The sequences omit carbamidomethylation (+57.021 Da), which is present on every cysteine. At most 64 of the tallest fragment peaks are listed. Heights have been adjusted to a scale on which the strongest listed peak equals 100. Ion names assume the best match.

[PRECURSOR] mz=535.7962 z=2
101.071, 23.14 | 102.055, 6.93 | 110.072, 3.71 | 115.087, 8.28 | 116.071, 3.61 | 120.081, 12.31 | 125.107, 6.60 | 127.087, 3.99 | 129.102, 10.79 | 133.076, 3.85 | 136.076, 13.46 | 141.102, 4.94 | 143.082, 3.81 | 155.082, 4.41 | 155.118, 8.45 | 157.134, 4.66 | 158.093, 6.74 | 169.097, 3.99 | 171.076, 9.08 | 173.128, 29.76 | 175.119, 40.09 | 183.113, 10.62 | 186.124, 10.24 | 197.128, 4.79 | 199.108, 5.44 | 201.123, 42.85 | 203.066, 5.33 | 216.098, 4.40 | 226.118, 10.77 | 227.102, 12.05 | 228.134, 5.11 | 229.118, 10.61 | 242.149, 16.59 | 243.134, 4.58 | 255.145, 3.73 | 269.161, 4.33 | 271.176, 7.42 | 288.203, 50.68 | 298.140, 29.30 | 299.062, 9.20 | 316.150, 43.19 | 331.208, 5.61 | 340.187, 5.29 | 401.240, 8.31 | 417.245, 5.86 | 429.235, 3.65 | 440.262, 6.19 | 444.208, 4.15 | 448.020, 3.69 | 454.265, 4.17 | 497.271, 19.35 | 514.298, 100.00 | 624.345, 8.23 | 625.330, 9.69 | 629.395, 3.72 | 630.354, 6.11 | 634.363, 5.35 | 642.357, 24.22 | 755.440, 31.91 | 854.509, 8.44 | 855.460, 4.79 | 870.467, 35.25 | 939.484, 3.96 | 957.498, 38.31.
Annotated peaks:
ion	m/z
y1 +R	175.119
y2 +L	288.203
y3 +E	417.245
y4 +P	514.298
y5 +Q	642.357
y6 +L	755.440
y7 +D	870.467
y8 +S	957.498
b2 +LS	201.123
b3 +D	316.150
b4 +L	429.235
y1-NH3	158.093
y2-NH3	271.176
y4-NH3	497.271
y5-H2O	624.345
y5-NH3	625.330
y8-H2O	939.484
b2-H2O	183.113
b3-H2O	298.140
a2	173.128
a4	401.240
int PE-CO	199.108
int SD	203.066
int QP	226.118
int PE	227.102
int DL	229.118
int LQ	242.149
int EL	243.134
int PEL	340.187
int SDLQ	444.208
imm(Q)	101.071
imm(E)	102.055
Peptide call: LSDLQPELR (prob. 0.99)
PTMs: none
Elemental formula: C46H79N13O16
Calculated mass: 1069.5768 Da
Error: +1.0 ppm
Share of listed intensity explained: 77%
Cleavages seen: 8 of 8
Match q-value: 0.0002
Measured neutral mass: 1069.578 Da
Residues the ladder does not order: none

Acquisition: Sample species: Synechococcus elongatus PCC 7942 = FACHB-805. Recorded for this sample: strain: PCC 7942; material: isolated thylakoid membranes; genotype: wild type; medium: BG11; treatment: growth light (40 µmol photons m-2 s-1); time: 14 days. Peptides were produced with trypsin as the protease. Spectra were acquired on Q Exactive.